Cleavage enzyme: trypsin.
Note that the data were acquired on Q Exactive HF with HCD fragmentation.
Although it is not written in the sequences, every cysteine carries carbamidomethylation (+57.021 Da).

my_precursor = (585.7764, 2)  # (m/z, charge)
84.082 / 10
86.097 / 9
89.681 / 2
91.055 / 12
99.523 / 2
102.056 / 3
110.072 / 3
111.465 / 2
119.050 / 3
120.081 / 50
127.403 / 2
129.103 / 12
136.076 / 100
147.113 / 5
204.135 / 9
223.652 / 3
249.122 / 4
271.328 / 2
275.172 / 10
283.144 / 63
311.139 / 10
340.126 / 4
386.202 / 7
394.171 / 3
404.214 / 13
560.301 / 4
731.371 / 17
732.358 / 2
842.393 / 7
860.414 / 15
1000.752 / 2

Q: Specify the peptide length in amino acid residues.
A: The peptide is 11 residues long.

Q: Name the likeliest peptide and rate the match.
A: YFEGNGVEAGK, 99%

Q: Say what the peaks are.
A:
- Imm-K-17, 84.082
- Imm-E, 102.056
- Imm-F, 120.081
- y1-18, 129.103
- Imm-Y, 136.076
- y1, 147.113
- y2, 204.135
- y3, 275.172
- a2, 283.144
- b2, 311.139
- y4-18, 386.202
- y4, 404.214
- y6, 560.301
- y8, 731.371
- y9, 860.414

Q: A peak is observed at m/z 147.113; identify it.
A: mz=147.113; ion=y1; description=the last residue (K), charge 1+